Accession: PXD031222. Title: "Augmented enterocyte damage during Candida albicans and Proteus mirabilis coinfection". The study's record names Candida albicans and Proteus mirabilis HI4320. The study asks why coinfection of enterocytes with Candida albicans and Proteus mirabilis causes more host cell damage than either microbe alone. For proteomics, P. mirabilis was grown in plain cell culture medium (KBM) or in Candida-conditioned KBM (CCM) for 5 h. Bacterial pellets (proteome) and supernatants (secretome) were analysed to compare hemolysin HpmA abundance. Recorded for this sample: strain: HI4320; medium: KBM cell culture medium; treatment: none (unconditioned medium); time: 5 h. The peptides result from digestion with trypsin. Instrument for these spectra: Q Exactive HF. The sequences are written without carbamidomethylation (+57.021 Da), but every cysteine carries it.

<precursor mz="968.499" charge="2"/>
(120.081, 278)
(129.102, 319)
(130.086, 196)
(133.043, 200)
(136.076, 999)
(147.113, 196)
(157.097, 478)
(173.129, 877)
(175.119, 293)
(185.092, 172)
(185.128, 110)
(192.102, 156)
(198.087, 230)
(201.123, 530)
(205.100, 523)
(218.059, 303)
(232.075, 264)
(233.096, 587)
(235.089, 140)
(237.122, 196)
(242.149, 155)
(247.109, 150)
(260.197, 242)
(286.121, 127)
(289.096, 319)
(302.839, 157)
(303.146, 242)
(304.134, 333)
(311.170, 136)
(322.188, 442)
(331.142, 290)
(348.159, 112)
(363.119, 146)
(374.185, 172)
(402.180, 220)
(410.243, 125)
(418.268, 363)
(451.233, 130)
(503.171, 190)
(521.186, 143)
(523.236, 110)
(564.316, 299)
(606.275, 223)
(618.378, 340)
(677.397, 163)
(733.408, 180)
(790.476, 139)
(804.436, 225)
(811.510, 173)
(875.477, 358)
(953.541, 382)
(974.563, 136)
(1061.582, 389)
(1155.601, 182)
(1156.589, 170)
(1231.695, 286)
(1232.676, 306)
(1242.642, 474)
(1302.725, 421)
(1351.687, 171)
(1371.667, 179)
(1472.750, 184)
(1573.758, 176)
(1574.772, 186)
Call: TMACGIAGLSVAADSLSAIK
Certainty: 99%
Could also be: n/a
PTMs: only the fixed ones
Elemental formula: C81H142N22O28S2
Explained intensity: 40%
Protein: Formate acetyltransferase (pflB, B4EV98)
Species: Proteus mirabilis
Measured neutral mass: 1934.983 Da
Peaks accounted for: 147.113 y1, 260.197 y2, 418.268 y4, 618.378 y6, 733.408 y7, 804.436 y8, 875.477 y9, 974.563 y10, 1061.582 y11, 1231.695 y13, 1302.725 y14, 233.096 b2, 304.134 b3, 521.186 b5, 129.102 y1-H2O, 130.086 y1-NH3, 286.121 b3-H2O, 503.171 b5-H2O, 205.100 a2, 242.149 internal-GIA, 289.096 internal-ACG, 331.142 internal-CGI, 363.119 internal-MAC, 402.180 internal-ACGI, 133.043 imm(C(cam))
Another precursor seems to contribute: TVYTTESSDYLILEFR (2+), giving 175.119 y1, 201.123 b2, 322.188 y2, 451.233 y3, 564.316 y4, 677.397 y5, 953.541 y7, 1155.601 y9, 1242.642 y10